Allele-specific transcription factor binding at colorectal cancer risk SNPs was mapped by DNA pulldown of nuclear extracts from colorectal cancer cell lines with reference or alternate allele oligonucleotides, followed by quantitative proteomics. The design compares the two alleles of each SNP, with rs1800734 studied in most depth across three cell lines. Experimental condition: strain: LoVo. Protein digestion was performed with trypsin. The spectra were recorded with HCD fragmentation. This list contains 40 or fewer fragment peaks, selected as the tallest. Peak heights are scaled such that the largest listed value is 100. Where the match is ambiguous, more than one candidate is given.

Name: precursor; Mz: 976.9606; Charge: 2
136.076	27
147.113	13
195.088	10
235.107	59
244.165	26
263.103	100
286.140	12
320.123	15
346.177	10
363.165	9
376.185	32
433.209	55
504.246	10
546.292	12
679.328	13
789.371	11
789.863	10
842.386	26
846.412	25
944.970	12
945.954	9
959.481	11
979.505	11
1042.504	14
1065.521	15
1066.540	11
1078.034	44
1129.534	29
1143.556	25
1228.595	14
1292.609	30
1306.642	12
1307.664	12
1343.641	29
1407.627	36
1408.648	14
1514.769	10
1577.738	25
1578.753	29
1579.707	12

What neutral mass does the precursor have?
1951.907 Da, obtained as 2 × (m/z − 1.00728).

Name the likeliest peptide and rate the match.
DFIGLDYSSLYM[+15.9949]C[+57.0215]KPK
How sure: 99%

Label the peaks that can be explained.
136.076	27 [imm Y]
147.113	13 [y1]
195.088	10 [unknown]
235.107	59 [a2]
244.165	26 [y2]
263.103	100 [b2]
286.140	12 [internal GLD]
320.123	15 [unknown]
346.177	10 [unknown]
363.165	9 [unknown]
376.185	32 [b3]
433.209	55 [b4]
504.246	10 [unknown]
546.292	12 [b5]
679.328	13 [y5]
789.371	11 [y13(2+)]
789.863	10 [unknown]
842.386	26 [y6]
846.412	25 [unknown]
944.970	12 [unknown]
945.954	9 [unknown]
959.481	11 [unknown]
979.505	11 [unknown]
1042.504	14 [y8]
1065.521	15 [unknown]
1066.540	11 [unknown]
1078.034	44 [unknown]
1129.534	29 [y9]
1143.556	25 [unknown]
1228.595	14 [y10-CH4SO]
1292.609	30 [y10]
1306.642	12 [unknown]
1307.664	12 [unknown]
1343.641	29 [unknown]
1407.627	36 [y11]
1408.648	14 [unknown]
1514.769	10 [unknown]
1577.738	25 [y13]
1578.753	29 [y13 iso1]
1579.707	12 [unknown]

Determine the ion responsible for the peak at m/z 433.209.
It is b4 at m/z 433.209: the first 4 residues (DFIG), charge 1+.